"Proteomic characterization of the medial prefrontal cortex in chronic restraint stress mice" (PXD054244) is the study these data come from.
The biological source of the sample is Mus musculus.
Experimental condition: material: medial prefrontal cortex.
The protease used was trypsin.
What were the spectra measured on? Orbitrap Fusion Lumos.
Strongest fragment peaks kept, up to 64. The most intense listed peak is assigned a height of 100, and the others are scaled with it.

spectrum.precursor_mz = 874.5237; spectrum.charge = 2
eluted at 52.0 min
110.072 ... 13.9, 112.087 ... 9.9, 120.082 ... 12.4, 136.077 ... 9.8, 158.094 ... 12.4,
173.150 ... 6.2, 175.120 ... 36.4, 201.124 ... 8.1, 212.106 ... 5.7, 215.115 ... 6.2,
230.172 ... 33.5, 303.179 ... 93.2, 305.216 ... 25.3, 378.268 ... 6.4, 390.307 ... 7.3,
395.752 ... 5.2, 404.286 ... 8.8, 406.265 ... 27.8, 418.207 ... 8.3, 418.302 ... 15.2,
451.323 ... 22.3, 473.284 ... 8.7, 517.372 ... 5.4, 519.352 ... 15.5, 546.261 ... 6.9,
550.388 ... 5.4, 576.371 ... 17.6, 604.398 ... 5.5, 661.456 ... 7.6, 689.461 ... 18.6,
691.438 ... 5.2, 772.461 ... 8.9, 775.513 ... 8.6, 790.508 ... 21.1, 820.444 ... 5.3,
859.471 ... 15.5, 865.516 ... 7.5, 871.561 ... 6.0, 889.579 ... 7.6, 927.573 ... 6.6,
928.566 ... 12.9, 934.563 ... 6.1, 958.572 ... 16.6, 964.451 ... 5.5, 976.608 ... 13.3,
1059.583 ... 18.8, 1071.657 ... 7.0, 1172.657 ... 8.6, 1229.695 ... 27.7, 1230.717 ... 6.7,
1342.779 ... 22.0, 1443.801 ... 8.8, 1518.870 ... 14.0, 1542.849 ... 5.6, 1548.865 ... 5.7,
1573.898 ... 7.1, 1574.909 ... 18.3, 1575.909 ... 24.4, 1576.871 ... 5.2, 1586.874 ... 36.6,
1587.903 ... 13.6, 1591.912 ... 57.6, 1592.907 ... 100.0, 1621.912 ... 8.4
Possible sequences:
  [TMTpro]-TLGLTVSLIQDAGR, probability 99%
Calculated monoisotopic mass: 1747.0164 Da; Error: +9.4 ppm; Backbone bonds with an ion: 11 of 13; Source protein: Peptidyl-tRNA hydrolase 2, mitochondrial (Ptrh2, Q8R2Y8); Position in protein: 137-150; Organism: Mus musculus; Stretches of unproven order: A12-G13
Annotated peaks: 112.087 is imm. R-NH3, 158.094 is y1-NH3+, 175.120 is y1+, 201.124 is int(TV), 215.115 is y2-NH3+, 303.179 is y3+, 305.216 is tag ion, 378.268 is a1+, 406.265 is b1+, 418.207 is y4+, 519.352 is b2+, 546.261 is y5+, 576.371 is b3+, 689.461 is b4+, 790.508 is b5+, 859.471 is y8+, 865.516 is precursor-H2O++, 871.561 is b6-H2O+, 889.579 is b6+, 976.608 is b7+, 1059.583 is y10+, 1172.657 is y11+, 1229.695 is y12+, 1342.779 is y13+, 1573.898 is b13+